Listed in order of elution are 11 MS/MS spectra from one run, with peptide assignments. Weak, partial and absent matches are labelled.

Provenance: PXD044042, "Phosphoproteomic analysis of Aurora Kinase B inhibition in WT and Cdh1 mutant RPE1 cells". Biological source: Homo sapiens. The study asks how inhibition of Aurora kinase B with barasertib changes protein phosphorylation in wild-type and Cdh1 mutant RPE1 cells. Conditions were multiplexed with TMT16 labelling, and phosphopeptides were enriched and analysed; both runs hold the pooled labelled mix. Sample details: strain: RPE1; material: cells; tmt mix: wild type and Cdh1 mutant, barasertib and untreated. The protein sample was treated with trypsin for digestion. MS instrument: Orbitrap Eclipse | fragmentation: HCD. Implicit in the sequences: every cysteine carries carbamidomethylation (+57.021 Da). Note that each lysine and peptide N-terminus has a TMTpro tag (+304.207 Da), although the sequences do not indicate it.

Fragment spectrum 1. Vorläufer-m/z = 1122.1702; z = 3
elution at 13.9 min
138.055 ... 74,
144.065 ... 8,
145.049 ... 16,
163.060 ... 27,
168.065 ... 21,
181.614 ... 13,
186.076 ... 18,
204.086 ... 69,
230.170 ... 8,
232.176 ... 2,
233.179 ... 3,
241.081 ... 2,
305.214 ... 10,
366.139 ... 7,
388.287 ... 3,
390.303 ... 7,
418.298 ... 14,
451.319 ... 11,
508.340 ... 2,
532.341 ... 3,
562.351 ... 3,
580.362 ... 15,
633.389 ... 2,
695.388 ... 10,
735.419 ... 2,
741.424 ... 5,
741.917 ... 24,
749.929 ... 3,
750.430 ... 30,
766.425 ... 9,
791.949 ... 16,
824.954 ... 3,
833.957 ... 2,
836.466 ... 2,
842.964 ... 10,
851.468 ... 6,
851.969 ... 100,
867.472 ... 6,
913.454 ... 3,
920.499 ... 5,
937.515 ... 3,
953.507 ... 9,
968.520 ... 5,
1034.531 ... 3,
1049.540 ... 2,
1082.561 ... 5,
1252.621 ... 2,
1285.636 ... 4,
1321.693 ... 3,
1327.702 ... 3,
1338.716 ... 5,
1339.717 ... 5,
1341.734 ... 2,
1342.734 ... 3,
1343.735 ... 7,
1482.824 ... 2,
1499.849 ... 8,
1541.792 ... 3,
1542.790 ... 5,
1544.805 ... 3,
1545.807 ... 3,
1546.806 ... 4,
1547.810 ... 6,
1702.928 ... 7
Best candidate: IN[+1864.6342]TTADEK - 90%
Marked peaks:
138.055	HexNAc fragment
144.065	HexNAc fragment
168.065	HexNAc-2H2O
186.076	HexNAc-H2O
204.086	HexNAc
305.214	tag ion
366.139	HexHexNAc
390.303	a1
418.298	b1
451.319	y1
532.341	b2
562.351	y2-H2O
580.362	y2
633.389	b3
695.388	y3
750.430	Y0++
766.425	y4
851.969	Y1++
867.472	y5
920.499	b6
953.507	Y2++
968.520	y6
1034.531	Y3++
1049.540	b7
1082.561	y7
1499.849	Y0
1702.928	Y1

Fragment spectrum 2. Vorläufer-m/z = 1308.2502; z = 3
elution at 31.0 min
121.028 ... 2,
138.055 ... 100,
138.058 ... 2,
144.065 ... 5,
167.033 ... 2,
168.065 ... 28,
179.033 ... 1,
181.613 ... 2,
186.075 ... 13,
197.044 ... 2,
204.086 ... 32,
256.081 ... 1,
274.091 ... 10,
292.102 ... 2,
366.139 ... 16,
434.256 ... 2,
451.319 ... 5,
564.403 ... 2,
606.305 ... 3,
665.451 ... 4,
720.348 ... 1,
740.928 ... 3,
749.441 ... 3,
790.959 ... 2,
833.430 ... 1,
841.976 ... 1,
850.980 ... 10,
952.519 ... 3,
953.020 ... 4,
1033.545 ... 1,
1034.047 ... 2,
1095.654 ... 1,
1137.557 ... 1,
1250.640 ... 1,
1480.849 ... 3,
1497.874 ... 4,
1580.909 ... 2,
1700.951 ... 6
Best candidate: EGDNITLK carrying about 2425 Da of N-glycan of unsettled composition - 90%
Marked peaks:
138.055	HexNAc fragment
144.065	HexNAc fragment
168.065	HexNAc-2H2O
186.075	HexNAc-H2O
204.086	HexNAc
274.091	NeuAc-H2O
292.102	NeuAc
366.139	HexHexNAc
434.256	b1
451.319	y1
564.403	y2
606.305	b3
665.451	y3
720.348	b4
749.441	Y0++
833.430	b5
850.980	Y1++
952.519	Y2++
953.020	Y2++ isotope
1033.545	Y3++
1034.047	Y3++ isotope
1497.874	Y0
1700.951	Y1

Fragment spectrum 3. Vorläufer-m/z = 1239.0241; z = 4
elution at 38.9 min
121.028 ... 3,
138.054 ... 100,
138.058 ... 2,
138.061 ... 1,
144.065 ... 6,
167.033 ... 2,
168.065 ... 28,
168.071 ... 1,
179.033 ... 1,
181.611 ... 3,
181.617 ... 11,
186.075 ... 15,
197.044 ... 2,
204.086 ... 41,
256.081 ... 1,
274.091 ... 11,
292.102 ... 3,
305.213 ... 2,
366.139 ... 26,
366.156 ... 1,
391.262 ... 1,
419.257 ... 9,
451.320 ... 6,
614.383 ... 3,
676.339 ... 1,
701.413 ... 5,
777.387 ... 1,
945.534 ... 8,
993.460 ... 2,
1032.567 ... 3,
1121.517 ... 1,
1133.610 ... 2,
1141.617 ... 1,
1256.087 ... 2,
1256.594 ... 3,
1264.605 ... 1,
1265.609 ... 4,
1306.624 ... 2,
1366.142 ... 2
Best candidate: NPCTSEQNCTSPFSYK, glycosylated (about 2425 Da of glycan, composition uncertain) - 90%
Marked peaks:
138.054	HexNAc fragment
144.065	HexNAc fragment
168.065	HexNAc-2H2O
186.075	HexNAc-H2O
204.086	HexNAc
274.091	NeuAc-H2O
292.102	NeuAc
305.213	tag ion
366.139	HexHexNAc
391.262	a1
419.257	b1
451.320	y1
614.383	y2
676.339	b3
701.413	y3
777.387	b4
945.534	y5
993.460	b6
1032.567	y6
1121.517	b7
1133.610	y7
1264.605	Y0++
1366.142	Y1++

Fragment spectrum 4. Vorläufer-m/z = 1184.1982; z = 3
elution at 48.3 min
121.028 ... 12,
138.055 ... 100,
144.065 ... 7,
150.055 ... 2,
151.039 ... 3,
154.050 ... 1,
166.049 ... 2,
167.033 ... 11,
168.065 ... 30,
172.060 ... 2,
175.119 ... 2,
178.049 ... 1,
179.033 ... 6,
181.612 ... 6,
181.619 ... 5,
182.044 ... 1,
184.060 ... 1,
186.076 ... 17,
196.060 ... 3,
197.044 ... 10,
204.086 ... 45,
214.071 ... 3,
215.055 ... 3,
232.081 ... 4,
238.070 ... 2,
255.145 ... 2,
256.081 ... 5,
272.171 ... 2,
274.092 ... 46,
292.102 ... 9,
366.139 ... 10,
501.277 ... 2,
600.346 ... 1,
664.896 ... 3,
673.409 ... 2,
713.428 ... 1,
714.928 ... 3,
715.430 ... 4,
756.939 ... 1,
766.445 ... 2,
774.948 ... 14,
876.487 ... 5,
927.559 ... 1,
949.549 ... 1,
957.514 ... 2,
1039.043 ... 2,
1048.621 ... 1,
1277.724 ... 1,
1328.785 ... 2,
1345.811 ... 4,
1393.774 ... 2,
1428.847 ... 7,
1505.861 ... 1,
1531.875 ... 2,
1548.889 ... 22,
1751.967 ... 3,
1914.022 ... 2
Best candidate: N[+2204.7724]ITIVTGAPR - 90%
Marked peaks:
138.055	HexNAc fragment
144.065	HexNAc fragment
168.065	HexNAc-2H2O
175.119	y1
186.076	HexNAc-H2O
204.086	HexNAc
255.145	y2-NH3
272.171	y2
274.092	NeuAc-H2O
292.102	NeuAc
366.139	HexHexNAc
501.277	y5
600.346	y6
673.409	Y0++
713.428	y7
774.948	Y1++
876.487	Y2++
927.559	y9
957.514	Y3++
1345.811	Y0
1548.889	Y1
1751.967	Y2
1914.022	Y3

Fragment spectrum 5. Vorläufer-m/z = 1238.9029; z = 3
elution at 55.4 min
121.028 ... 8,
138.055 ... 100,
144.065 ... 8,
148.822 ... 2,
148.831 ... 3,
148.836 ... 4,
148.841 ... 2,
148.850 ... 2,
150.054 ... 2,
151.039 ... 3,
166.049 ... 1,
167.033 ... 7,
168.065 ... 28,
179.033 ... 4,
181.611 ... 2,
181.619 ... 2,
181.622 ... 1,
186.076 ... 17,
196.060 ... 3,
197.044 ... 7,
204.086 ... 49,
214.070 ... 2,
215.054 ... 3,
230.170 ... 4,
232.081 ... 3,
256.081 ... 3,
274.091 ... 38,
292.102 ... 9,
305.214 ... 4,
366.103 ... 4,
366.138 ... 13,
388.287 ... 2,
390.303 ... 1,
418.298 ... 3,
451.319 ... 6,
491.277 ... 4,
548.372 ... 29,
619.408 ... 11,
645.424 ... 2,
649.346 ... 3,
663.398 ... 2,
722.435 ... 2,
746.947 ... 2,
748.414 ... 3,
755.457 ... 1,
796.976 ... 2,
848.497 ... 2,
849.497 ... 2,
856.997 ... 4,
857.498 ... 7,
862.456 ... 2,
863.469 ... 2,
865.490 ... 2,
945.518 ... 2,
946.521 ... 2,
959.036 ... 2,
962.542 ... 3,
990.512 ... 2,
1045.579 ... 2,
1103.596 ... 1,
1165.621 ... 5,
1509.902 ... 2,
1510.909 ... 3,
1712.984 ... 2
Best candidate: LN[+2204.7724]LTTDPK - 90%
Marked peaks:
138.055	HexNAc fragment
144.065	HexNAc fragment
168.065	HexNAc-2H2O
186.076	HexNAc-H2O
204.086	HexNAc
274.091	NeuAc-H2O
292.102	NeuAc
305.214	tag ion
366.138	HexHexNAc
390.303	a1
418.298	b1
451.319	y1
548.372	y2
645.424	b3
663.398	y3
755.457	Y0++
856.997	Y1++
857.498	Y1++ isotope
865.490	y5
945.518	b6-NH3
946.521	b6-NH3 isotope
962.542	b6
1509.902	Y0
1510.909	Y0 isotope
1712.984	Y1

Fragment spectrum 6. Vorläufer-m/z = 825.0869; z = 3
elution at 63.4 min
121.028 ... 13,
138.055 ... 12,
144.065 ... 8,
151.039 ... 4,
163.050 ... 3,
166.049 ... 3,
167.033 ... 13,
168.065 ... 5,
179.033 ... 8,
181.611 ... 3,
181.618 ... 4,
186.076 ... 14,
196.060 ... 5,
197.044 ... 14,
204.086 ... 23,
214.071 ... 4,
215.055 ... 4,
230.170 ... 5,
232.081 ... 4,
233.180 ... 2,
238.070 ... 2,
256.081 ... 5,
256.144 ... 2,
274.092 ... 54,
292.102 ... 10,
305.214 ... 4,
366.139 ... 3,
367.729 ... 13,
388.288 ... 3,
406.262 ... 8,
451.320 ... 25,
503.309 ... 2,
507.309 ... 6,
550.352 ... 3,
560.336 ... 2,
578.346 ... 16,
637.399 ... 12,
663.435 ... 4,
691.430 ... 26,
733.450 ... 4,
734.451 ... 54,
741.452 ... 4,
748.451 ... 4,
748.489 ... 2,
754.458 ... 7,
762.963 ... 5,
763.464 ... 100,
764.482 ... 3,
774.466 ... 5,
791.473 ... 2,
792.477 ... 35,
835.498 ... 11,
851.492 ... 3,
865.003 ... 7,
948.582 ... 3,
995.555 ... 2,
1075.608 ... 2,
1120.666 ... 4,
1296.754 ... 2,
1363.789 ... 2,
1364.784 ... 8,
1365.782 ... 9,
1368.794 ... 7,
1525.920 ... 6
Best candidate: TTALTPWK plus O-linked sugar of composition HexNAc1Hex1NeuAc2 (+947.323 Da), site not determined - 90%
Marked peaks:
138.055	HexNAc fragment
144.065	HexNAc fragment
168.065	HexNAc-2H2O
186.076	HexNAc-H2O
204.086	HexNAc
274.092	NeuAc-H2O
292.102	NeuAc
305.214	tag ion
366.139	HexHexNAc
367.729	y3++
406.262	b1
451.320	y1
507.309	b2
550.352	a3
560.336	b3-H2O
578.346	b3
637.399	y2
663.435	a4
691.430	b4
734.451	y3
763.464	Y0++
764.482	a5
774.466	b5-H2O
792.477	b5
835.498	y4
865.003	Y1++
948.582	y5
1075.608	b7
1120.666	y7
1525.920	Y0

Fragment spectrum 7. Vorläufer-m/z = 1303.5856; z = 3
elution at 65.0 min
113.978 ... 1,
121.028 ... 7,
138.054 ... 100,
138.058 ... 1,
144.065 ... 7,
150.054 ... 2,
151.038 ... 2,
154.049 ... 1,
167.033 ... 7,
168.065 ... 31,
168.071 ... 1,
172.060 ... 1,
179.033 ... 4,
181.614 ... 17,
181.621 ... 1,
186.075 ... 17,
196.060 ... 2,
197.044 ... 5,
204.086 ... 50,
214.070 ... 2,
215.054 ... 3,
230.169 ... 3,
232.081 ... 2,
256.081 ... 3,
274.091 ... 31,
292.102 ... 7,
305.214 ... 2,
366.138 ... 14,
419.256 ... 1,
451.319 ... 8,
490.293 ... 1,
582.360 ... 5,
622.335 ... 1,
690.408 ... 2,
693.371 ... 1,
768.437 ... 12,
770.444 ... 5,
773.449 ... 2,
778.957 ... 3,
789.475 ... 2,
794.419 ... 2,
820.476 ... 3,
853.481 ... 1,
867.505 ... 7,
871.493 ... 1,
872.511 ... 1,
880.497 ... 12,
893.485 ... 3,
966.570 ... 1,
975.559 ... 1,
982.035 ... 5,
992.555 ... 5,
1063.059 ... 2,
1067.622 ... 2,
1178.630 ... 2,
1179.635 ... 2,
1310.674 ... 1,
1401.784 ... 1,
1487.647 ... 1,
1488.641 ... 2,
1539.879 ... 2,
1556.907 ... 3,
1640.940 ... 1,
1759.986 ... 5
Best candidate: NATVVWMK carrying about 2352 Da of N-glycan of unsettled composition - 90%
Marked peaks:
138.054	HexNAc fragment
144.065	HexNAc fragment
168.065	HexNAc-2H2O
186.075	HexNAc-H2O
204.086	HexNAc
274.091	NeuAc-H2O
292.102	NeuAc
305.214	tag ion
366.138	HexHexNAc
419.256	b1
451.319	y1
490.293	b2
582.360	y2
690.408	b4
768.437	y3
778.957	Y0++
789.475	b5
867.505	y4
880.497	Y1++
966.570	y5
975.559	b6
982.035	Y2++
1063.059	Y3++
1067.622	y6
1556.907	Y0
1759.986	Y1

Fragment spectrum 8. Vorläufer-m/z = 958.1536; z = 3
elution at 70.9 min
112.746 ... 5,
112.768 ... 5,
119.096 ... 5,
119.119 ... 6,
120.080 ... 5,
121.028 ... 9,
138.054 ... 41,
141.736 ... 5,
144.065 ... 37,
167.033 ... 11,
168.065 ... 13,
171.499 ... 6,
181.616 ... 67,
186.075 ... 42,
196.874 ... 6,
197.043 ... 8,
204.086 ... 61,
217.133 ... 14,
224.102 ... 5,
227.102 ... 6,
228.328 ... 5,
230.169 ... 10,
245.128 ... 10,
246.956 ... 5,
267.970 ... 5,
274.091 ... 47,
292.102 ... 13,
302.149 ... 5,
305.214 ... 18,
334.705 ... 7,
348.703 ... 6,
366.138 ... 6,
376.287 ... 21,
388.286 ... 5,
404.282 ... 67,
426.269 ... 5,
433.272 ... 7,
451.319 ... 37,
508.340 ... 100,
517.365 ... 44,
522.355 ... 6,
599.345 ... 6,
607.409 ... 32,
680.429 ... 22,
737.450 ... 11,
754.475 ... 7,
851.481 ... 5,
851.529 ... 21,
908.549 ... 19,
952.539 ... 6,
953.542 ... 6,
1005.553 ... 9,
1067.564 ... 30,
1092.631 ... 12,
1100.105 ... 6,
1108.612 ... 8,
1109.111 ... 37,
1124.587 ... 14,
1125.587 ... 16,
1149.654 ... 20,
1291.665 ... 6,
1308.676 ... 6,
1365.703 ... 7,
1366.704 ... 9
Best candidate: VIYGNTDGPSGPFVGK + O-linked sugar of composition HexNAc1Hex1NeuAc1 (+656.228 Da) (site open) - 90%
Marked peaks:
120.080	imm. F
138.054	HexNAc fragment
144.065	HexNAc fragment
168.065	HexNAc-2H2O
186.075	HexNAc-H2O
204.086	HexNAc
217.133	internal-PF-CO
245.128	internal-PF
274.091	NeuAc-H2O
292.102	NeuAc
302.149	internal-GPF
305.214	tag ion
366.138	HexHexNAc
376.287	a1
404.282	b1
426.269	y5++
451.319	y1
508.340	y2
517.365	b2
607.409	y3
680.429	b3
737.450	b4
754.475	y4
851.529	y5
908.549	y6
952.539	b6
953.542	b6 isotope
1067.564	b7
1092.631	y8
1108.612	Y0++
1124.587	b8
1125.587	b8 isotope
1149.654	y9
1308.676	b10
1365.703	b11
1366.704	b11 isotope

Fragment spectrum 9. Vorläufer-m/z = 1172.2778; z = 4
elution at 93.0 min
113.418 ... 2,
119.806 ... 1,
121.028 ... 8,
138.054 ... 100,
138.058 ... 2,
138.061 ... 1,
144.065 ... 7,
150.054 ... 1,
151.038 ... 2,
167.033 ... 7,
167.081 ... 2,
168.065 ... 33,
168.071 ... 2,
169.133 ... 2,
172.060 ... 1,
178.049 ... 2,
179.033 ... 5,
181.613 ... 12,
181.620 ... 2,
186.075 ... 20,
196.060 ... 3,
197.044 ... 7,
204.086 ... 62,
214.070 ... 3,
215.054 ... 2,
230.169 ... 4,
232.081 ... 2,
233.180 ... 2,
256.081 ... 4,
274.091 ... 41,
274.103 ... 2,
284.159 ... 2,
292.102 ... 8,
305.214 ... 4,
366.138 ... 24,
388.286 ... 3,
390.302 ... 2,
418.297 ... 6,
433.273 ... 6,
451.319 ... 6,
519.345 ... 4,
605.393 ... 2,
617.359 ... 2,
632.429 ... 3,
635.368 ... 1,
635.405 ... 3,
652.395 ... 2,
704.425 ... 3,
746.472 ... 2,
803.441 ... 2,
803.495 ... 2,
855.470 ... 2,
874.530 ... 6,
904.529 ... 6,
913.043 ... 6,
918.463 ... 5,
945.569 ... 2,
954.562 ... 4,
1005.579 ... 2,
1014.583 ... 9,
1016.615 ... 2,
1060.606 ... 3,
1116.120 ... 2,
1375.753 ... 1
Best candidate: LTINQWISN[+2861.0001]K - 90%
Marked peaks:
138.054	HexNAc fragment
144.065	HexNAc fragment
168.065	HexNAc-2H2O
186.075	HexNAc-H2O
204.086	HexNAc
274.091	NeuAc-H2O
292.102	NeuAc
305.214	tag ion
366.138	HexHexNAc
390.302	a1
418.297	b1
451.319	y1
519.345	b2
632.429	b3
635.368	y3-NH3
652.395	y3
746.472	b4
874.530	b5
913.043	Y0++
1014.583	Y1++
1060.606	b6
1116.120	Y2++

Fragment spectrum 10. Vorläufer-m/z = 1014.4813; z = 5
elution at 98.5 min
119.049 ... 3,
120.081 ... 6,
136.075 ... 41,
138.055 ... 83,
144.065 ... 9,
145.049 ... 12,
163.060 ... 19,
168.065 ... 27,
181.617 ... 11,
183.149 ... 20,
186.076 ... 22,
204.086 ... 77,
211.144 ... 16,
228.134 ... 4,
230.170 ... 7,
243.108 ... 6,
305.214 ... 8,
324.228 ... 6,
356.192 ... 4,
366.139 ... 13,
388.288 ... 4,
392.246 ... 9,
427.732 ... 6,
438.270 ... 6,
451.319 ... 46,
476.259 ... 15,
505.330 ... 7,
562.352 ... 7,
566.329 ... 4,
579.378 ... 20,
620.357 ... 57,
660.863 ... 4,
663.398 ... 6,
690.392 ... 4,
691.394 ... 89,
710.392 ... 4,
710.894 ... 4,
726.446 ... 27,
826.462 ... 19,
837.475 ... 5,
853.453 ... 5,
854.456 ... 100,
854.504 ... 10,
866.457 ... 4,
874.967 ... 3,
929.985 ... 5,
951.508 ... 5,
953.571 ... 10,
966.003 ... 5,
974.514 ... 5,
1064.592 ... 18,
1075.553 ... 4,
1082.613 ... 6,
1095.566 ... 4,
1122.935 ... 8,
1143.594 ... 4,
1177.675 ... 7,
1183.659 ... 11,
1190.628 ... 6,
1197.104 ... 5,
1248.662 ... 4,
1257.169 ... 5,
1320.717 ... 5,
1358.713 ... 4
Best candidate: not identified

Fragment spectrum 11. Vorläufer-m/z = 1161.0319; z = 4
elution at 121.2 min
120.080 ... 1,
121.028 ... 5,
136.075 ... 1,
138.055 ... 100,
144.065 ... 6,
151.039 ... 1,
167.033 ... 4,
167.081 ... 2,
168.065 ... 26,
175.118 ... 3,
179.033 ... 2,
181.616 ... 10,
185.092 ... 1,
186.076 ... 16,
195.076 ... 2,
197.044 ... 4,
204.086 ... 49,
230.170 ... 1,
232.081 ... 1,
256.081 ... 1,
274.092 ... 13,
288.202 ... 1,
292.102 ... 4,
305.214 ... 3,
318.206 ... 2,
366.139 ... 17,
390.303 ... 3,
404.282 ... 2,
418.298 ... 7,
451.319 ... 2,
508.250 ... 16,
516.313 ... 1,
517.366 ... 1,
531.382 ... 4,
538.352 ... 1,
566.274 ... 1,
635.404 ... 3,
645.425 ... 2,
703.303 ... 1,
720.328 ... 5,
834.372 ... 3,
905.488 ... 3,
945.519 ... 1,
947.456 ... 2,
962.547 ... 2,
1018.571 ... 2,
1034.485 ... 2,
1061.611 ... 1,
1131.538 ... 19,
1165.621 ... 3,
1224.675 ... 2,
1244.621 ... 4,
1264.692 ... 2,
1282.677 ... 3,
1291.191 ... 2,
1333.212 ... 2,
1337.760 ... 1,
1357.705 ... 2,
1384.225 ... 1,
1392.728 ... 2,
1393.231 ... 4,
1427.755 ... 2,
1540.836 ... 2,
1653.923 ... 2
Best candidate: LLNTTDVYLLPSLNPDGFER with an N-glycan of about 2060 Da, composition not settled - 90%
Marked peaks:
120.080	imm. F
136.075	imm. Y
138.055	HexNAc fragment
144.065	HexNAc fragment
167.081	internal-PS-H2O
168.065	HexNAc-2H2O
175.118	y1
185.092	internal-PS
186.076	HexNAc-H2O
204.086	HexNAc
274.092	NeuAc-H2O
292.102	NeuAc
305.214	tag ion
366.139	HexHexNAc
390.303	a1
418.298	b1
508.250	y4
531.382	b2
566.274	y10++
645.425	b3
703.303	y6-NH3
720.328	y6
834.372	y7
945.519	b6-NH3
947.456	y8
962.547	b6
1034.485	y9
1061.611	b7
1131.538	y10
1224.675	b8
1244.621	y11
1291.191	Y0++
1337.760	b9
1357.705	y12
1392.728	Y1++
1393.231	Y1++ isotope